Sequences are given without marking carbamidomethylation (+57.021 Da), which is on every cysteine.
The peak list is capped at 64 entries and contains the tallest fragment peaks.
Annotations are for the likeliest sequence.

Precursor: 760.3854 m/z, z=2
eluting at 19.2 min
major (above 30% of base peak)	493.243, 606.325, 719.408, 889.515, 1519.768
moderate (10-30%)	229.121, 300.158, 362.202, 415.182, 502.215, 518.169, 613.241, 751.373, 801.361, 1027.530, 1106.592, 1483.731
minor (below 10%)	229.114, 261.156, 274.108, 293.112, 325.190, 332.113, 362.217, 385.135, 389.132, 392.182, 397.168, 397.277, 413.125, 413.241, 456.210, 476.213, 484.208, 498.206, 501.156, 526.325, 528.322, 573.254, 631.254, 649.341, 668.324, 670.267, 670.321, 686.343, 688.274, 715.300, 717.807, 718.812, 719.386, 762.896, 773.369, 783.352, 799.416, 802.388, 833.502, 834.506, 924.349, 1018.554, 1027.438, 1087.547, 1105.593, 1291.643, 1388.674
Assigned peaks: y2 (261.16) | y3 (362.20) | y4 (493.24) | y5 (606.33) | y6 (719.41) | y8 (889.52) | y9 (1018.55) | y10 (1105.59) | y12 (1291.64) | b2 (229.12) | b3 (300.16) | b4 (415.18) | b5 (502.22) | b6 (631.25) | b7 (688.27) | b8 (801.36) | b10 (1027.53) | y4-NH3 (476.21) | y13-H2O (1388.67) | b4-H2O (397.17) | b5-H2O (484.21) | b6-H2O (613.24) | b7-H2O (670.27) | b8-H2O (783.35) | a8 (773.37) | p-H2O++ (751.37) | p (1519.77) | int DADS (389.13) | int GLLI (397.28) | int EGLL (413.24)
Best match: LDADSEGLLIMTNK (0.99)
PTMs: none; Molecular formula: C64H110N16O24S; Calculated mass: 1518.7600 Da; Cleavages seen: 11 of 13; Neutral mass: 1518.756 Da

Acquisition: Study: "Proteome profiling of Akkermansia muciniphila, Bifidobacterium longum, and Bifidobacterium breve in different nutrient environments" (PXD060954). Taxonomy: Akkermansia muciniphila ATCC BAA-835. Sample details: strain: ATCC BAA-835; treatment: monoculture; medium: BHI base medium; material: cell pellet; time: 24 h. Peptides were generated by digestion with trypsin. Recorded on timsTOF Pro.